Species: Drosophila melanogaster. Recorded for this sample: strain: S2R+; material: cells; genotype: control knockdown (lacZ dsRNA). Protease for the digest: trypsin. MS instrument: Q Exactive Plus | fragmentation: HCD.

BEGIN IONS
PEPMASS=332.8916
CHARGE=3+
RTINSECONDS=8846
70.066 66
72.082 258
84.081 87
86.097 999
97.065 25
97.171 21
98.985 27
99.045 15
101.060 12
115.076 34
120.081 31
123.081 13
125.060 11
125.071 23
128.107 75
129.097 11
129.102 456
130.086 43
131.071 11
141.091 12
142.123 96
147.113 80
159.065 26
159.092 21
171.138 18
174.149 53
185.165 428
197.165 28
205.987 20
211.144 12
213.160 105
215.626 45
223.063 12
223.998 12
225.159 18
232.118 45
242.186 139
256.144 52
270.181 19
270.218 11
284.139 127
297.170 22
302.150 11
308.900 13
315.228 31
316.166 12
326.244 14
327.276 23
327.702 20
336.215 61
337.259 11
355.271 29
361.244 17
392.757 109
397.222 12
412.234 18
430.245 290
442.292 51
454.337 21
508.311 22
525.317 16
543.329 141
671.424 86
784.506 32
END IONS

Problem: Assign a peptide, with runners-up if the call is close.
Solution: LVLKIPWK - 99%

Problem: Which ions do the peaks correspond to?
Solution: 70.07 imm. P, 72.08 imm. V, 84.08 imm. K-NH3, 86.10 imm. L/I, 129.10 y1-H2O, 130.09 y1-NH3, 147.11 y1, 159.09 imm. W, 185.17 a2, 211.14 internal IP, 213.16 b2, 215.63 y3++, 242.19 internal LK, 256.14 internal PW-CO, 284.14 internal PW, 316.17 y2-NH3, 326.24 b3, 327.70 y5-NH3++, 336.22 y5++, 355.27 internal LKI, 392.76 y6++, 397.22 internal IPW, 412.23 y3-H2O, 430.25 y3, 442.29 y7++, 454.34 b4, 525.32 y4-H2O, 543.33 y4, 671.42 y5, 784.51 y6

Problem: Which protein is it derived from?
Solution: Intermembrane lipid transfer protein Vps13 (Vps13, A1Z713), residues 65 to 72.

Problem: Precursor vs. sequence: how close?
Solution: The error is -0.2 ppm, given a calculated m/z of 332.8917.

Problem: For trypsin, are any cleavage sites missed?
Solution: Yes; the enzyme missed 1, after K4.